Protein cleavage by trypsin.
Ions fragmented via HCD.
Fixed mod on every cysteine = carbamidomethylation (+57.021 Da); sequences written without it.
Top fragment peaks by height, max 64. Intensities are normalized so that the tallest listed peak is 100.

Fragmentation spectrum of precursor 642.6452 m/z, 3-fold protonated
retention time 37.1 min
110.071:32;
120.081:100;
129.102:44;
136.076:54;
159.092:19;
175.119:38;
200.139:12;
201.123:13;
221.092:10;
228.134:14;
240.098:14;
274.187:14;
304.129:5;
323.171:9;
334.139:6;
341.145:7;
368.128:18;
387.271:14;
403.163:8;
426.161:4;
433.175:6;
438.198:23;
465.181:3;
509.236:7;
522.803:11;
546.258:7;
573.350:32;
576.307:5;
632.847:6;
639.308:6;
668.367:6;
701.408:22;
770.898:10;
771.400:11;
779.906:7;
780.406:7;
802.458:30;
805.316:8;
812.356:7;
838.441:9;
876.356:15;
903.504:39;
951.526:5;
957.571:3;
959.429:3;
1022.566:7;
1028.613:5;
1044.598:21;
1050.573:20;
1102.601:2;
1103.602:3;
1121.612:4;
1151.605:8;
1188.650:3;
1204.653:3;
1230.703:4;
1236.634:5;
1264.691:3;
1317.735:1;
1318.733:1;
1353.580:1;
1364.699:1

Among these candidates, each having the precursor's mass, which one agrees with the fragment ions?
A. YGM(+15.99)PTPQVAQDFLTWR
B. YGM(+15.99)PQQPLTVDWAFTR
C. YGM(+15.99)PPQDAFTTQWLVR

C; YGM(+15.99)PPQDAFTTQWLVR. Matched b and y ions per candidate: 5 for A, 5 for B and 18 for C.

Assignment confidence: 0.99
Labelled peaks:
mz,ion
120.081,imm. F
136.076,imm. Y
159.092,imm. W
175.119,y1
221.092,b2
274.187,y2
304.129,b3-CH4SO
323.171,int. PPQ
334.139,int. DAF
341.145,int. PQD
368.128,b3
387.271,y3
438.198,int. PPQD
465.181,b4
509.236,int. PPQDA
573.350,y4
701.408,y5
770.898,y13-H2O^2+
771.400,y13-H2O^2+ M+1
779.906,y13^2+
780.406,y13^2+ M+1
802.458,y6
805.316,b7
812.356,b8-CH4SO
876.356,b8
903.504,y7
959.429,b9-CH4SO
1050.573,y8
1103.602,y9-H2O
1121.612,y9
1236.634,y10
1353.580,b12
1364.699,y11